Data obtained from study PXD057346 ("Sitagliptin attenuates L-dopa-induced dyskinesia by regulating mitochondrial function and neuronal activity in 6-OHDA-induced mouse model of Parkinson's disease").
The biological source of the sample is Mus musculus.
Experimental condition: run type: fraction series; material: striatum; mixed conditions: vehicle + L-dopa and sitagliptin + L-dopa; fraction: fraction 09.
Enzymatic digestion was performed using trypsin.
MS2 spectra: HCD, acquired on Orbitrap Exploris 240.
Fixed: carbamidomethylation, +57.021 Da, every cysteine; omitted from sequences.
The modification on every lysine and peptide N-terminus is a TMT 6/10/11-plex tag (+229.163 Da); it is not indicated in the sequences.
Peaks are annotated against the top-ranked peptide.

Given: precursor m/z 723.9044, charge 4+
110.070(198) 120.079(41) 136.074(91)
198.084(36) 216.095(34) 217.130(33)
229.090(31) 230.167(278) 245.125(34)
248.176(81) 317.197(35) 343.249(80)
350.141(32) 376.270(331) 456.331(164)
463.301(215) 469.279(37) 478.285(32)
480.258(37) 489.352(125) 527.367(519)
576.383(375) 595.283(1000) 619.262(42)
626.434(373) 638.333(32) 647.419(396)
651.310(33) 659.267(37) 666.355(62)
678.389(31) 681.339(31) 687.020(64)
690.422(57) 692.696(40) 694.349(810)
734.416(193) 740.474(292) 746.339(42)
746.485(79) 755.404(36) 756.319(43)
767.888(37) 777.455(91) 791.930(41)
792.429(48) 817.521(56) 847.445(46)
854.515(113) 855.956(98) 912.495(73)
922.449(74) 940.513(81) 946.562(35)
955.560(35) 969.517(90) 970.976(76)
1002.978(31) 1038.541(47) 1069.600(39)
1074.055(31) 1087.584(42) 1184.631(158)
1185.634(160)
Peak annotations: 110.070 -> immonium H; 198.084 -> internal-NT-H2O; 216.095 -> internal-NT; 229.090 -> internal-NN; 230.167 -> whole tag; 343.249 -> b1; 376.270 -> y1; 456.331 -> b2; 489.352 -> y2; 527.367 -> b3; 576.383 -> y3; 626.434 -> b4; 647.419 -> y4; 692.696 -> b16^3+; 734.416 -> y11^2+; 740.474 -> b5; 746.485 -> y5; 791.930 -> y12^2+; 792.429 -> y12^2+ 13C; 817.521 -> y6; 847.445 -> y13-NH3^2+; 854.515 -> b6; 855.956 -> y13^2+; 912.495 -> y14^2+; 946.562 -> y7; 955.560 -> b7; 969.517 -> y15^2+; 1038.541 -> b16^2+; 1069.600 -> b8; 1074.055 -> b17^2+
Call: LLAVNNTNLQDVRHEEAVASLK, firm, 99%
Modifications: only the fixed ones; Elemental formula: C120[13C]8H216N34[15N]2O39; Calculated monoisotopic mass: 2891.6234 Da; Explained intensity: 53%; Bond coverage: 18 of 21; Observed mass: 2891.588 Da; Order taken from the database: V12-E15
Apparently also in the isolation window: SYDVPPPPM[Oxidation]EPDHPFYSNISK/4 at m/z 723.60, with 463.301 -> y2; 480.258 -> b2; 595.283 -> b3; 690.422 -> y4; 694.349 -> b4; 777.455 -> y5; 940.513 -> y6; 1087.584 -> y7; 1184.631 -> y8